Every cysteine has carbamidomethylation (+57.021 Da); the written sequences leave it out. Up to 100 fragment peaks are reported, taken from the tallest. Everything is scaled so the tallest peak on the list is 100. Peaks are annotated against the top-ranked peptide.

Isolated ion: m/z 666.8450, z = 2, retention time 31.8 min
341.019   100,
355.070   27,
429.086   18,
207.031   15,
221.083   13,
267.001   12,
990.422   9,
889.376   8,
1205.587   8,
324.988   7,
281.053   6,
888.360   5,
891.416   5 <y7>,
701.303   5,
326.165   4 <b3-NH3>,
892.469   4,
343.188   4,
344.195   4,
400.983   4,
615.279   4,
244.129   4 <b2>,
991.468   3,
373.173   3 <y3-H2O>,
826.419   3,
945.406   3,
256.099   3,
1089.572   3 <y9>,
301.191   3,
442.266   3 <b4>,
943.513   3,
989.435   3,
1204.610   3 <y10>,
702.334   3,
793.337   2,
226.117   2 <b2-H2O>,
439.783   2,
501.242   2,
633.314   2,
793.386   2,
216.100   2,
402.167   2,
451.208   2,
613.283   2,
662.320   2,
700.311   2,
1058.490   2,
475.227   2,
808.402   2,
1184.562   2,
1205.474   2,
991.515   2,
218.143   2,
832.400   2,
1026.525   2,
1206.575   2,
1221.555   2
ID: KDVVVCQIEDK
Match confidence: probable
PTMs: only the fixed ones | Monoisotopic mass: 1331.6755 Da | Error: -0.0 ppm | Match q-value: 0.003

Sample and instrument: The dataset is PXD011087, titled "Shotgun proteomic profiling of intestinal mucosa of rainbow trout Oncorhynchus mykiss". The biological source of the sample is Oncorhynchus mykiss. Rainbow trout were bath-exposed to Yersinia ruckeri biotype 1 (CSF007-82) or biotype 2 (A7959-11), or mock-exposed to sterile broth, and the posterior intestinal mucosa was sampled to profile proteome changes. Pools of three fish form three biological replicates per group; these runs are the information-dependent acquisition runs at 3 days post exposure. The proteins had been digested by trypsin. Spectrometer: TripleTOF 5600.